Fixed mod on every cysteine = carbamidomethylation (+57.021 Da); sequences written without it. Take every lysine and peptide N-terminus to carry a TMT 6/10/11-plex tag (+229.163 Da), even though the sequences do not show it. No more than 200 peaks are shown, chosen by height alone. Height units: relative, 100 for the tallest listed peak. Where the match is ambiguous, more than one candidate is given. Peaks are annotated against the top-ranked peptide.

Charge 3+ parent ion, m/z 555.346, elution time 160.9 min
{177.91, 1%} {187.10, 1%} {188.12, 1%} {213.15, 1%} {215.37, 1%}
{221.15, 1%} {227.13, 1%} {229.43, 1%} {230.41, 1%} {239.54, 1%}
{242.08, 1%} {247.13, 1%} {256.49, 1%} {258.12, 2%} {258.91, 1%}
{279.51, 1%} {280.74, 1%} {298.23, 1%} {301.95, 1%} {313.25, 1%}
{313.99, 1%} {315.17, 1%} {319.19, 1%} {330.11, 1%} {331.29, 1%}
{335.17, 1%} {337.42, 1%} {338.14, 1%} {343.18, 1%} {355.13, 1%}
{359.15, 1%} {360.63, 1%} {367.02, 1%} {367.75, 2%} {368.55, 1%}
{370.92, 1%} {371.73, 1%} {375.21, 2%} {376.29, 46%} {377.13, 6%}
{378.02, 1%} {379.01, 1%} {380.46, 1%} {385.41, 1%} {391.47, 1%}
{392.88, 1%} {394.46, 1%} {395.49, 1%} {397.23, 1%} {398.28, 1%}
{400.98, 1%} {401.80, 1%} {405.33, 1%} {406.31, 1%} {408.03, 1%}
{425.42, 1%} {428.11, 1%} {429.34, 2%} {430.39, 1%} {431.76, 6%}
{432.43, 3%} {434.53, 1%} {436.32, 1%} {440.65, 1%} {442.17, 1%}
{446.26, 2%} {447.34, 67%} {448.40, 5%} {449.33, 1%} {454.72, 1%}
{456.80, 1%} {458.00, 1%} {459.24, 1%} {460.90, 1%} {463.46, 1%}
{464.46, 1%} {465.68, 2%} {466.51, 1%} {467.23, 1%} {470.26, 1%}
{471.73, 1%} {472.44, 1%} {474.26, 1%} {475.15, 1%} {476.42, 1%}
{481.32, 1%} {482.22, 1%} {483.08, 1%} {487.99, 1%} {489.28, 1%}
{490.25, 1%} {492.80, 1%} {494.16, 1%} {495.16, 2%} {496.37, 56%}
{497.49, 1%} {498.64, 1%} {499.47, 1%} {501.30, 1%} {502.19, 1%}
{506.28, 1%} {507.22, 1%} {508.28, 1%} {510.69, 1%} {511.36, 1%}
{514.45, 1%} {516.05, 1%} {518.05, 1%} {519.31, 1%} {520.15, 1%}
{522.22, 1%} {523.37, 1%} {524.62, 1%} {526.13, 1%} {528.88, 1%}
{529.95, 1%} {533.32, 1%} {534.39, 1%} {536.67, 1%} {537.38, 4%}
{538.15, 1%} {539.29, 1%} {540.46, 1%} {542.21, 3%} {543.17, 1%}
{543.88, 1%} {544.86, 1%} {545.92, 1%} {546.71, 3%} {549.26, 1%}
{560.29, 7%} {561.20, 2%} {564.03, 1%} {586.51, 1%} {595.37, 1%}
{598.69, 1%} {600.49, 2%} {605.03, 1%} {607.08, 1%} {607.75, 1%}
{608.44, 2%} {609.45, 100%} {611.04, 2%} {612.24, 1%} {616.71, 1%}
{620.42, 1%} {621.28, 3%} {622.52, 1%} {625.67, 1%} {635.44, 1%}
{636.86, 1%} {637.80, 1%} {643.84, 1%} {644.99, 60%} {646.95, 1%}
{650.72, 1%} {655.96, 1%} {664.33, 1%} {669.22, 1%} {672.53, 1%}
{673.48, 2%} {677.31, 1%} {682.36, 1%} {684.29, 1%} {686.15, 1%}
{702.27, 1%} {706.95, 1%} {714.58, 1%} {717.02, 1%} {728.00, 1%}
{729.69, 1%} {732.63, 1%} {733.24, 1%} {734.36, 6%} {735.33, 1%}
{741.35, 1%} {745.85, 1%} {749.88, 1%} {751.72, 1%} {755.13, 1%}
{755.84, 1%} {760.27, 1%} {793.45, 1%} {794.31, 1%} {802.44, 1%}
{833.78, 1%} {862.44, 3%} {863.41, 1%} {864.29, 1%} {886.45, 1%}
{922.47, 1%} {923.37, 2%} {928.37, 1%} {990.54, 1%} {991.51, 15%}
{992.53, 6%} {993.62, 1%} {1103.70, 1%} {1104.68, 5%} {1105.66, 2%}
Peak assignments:
376.29	y1 +K
447.34	y2 +A
560.29	y3 +I
673.48	y4 +L
621.28	b3 +MFL
734.36	b4 +L
367.75	b4 2+
862.44	b5 +Q
431.76	b5 2+
991.51	b6 +E
496.37	b6 2+
1104.68	b7 +L
609.45	b8 2+ +I
644.99	b9 2+ +A
429.34	y2-H2O
377.13	y1 13C
430.39	y2-H2O 13C
448.40	y2 13C
561.20	y3 13C
735.33	b4 13C
863.41	b5 13C
992.53	b6 13C
1105.66	b7 13C
Candidates:
1. MFLLQELIAK | high
Calculated monoisotopic mass: 1663.0148 Da
Bonds covered: 7 of 9
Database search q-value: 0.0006
From protein: DNA-directed RNA polymerase III subunit RPC8 (PAPYR_8482, A0ABQ8UCX6)
Location: 1-10
Organism: Paratrimastix pyriformis
Order not shown by the fragments: M1-L3

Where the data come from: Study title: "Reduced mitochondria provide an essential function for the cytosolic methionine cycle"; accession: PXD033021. The origin of the sample is Paratrimastix pyriformis. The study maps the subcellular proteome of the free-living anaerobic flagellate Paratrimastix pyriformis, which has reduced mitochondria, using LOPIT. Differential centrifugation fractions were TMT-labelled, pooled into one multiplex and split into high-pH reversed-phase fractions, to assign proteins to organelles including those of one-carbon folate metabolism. Sample details: material: cells; tmt channels: differential centrifugation subcellular fractions (LOPIT). Proteins were digested with trypsin. MS/MS on Orbitrap Fusion, fragmentation by CID. Expect fragment mass errors of up to 0.5 m/z.